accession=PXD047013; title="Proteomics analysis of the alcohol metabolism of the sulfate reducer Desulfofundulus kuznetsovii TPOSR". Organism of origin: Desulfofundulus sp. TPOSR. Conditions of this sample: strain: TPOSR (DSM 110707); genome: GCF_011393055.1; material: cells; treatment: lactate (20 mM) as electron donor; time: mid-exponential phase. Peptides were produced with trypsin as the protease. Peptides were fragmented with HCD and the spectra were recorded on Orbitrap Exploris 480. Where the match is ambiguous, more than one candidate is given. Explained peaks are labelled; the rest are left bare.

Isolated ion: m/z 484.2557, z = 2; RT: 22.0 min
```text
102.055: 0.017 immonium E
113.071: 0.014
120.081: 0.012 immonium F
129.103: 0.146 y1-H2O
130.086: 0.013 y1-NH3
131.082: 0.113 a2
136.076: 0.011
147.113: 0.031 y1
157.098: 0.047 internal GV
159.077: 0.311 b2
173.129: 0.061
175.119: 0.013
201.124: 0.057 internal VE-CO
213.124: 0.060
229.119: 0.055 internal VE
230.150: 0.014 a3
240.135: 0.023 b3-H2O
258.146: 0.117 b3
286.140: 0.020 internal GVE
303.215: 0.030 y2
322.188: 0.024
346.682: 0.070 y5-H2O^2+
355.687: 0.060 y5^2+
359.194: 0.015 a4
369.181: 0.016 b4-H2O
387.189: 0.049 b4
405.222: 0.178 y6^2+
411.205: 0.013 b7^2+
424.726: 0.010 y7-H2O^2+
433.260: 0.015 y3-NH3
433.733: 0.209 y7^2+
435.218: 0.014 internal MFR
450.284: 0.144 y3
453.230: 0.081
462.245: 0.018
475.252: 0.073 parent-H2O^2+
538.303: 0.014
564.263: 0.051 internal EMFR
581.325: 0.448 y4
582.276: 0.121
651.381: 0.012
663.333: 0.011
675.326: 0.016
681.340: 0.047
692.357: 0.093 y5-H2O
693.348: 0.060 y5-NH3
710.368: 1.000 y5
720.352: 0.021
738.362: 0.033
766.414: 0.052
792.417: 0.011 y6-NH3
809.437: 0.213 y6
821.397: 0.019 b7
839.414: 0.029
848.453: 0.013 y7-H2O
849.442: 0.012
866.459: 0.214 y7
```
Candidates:
#1 TGVEMFRK: 99%
Modifications: none
Elemental formula: C42H70N12O12S
Mass error: +1.2 ppm
Backbone bonds with an ion: 7 of 7
Measured neutral mass: 966.497 Da
Cleavage: one end was not made by the enzyme